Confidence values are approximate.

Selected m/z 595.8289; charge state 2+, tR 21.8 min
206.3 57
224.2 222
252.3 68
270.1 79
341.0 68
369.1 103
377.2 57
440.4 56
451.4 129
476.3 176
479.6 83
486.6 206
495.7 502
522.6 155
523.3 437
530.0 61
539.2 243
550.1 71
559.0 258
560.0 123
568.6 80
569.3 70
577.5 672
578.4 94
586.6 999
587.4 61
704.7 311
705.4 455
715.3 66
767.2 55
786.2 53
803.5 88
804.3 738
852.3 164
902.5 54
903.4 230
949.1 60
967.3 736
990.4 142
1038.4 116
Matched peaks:
224.2 → y2
270.1 → b3-H2O
369.1 → b4-H2O
476.3 → y4
495.7 → y9^2
539.2 → y10^2
586.6 → precursor-H2O^2
705.4 → y6
715.3 → b7
786.2 → y7-H2O
804.3 → y7
852.3 → b8
903.4 → y8
967.3 → b9
990.4 → y9
1038.4 → b10
Peptide: LSSVVTQHDAK[Label:13C(6)]
Certainty: secure
Modifications: a heavy SILAC label on K11 | Theoretical neutral mass: 1189.6398 Da | Explained intensity: 60% | Backbone bonds with an ion: 9 of 10 | Protein: Tyrosine--tRNA ligase, cytoplasmic (Yars1, Q91WQ3) | Residues the ladder does not order: T6-Q7

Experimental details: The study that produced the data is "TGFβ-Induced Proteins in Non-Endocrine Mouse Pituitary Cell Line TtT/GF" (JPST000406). Organism of origin: Mus musculus. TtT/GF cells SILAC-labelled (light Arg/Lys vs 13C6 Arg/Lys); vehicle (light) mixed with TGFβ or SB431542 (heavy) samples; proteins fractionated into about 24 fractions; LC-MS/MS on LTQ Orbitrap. The sample: strain: TtT/GF; material: cultured cells; silac mix: vehicle (light) and SB431542 TGFβ receptor I inhibitor (heavy); fraction: fraction 15. Digestion protease: trypsin. Acquired on LTQ Orbitrap. Fragment masses are of low resolution, good to about 0.5 m/z.